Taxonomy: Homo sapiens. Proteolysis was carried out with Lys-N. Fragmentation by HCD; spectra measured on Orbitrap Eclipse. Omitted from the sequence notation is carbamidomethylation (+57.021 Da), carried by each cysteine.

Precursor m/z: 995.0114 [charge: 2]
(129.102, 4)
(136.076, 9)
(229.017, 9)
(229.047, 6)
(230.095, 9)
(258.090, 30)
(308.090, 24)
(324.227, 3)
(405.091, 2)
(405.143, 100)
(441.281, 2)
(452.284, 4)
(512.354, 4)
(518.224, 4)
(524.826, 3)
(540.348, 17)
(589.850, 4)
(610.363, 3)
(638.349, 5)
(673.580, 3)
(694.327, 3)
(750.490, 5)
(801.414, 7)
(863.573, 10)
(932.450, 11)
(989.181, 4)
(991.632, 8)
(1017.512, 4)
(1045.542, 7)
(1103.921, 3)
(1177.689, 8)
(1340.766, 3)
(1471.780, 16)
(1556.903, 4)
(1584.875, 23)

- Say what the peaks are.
  136.076 immonium Y
230.095 int PC-CO
258.090 int PC
308.090 y2
324.227 int PLI
405.143 y3
441.281 b5
452.284 int PLIQ
512.354 a6
518.224 y4
524.826 b11++
540.348 b6
638.349 int PLIQGE
750.490 b8
863.573 b9
991.632 b10
1177.689 b12
1340.766 b13
1471.780 b14
1584.875 b15

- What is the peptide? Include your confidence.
    KAIGAVPLIQGEYMIPCE	0.99

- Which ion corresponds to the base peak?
  Peak m/z 405.143 -> y3: the last 3 residues (PCE), charge 1+.

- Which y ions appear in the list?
  y2, y3 and y4.